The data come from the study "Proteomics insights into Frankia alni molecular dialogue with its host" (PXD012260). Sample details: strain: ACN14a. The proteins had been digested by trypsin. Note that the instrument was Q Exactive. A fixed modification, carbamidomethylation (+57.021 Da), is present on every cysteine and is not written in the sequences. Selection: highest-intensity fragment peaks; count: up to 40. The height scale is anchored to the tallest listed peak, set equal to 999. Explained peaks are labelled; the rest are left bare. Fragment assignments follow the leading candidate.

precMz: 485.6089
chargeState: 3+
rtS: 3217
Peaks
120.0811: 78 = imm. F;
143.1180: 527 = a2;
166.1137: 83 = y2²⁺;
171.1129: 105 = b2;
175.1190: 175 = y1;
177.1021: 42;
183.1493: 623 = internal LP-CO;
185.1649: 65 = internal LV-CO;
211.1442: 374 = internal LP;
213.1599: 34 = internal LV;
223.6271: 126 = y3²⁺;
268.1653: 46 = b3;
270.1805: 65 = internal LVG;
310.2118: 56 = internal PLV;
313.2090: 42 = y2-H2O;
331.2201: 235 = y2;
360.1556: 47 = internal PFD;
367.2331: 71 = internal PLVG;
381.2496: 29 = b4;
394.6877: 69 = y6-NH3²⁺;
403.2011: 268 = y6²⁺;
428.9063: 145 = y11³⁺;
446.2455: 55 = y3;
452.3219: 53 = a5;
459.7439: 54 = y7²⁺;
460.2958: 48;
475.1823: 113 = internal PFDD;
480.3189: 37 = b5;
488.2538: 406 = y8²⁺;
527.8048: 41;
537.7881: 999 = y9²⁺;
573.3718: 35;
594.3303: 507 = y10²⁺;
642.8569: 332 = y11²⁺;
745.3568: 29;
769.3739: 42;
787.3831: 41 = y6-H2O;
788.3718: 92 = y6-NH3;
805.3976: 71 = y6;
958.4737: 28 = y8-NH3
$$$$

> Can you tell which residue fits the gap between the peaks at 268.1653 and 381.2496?
The residue mass of leucine or isoleucine (L/I) is 113.0841, which matches the gap of 113.0843.

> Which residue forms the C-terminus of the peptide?
Arginine (R).

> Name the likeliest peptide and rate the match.
GLPLVGLPFDDRR
Confidence: 99%
Alternatives: none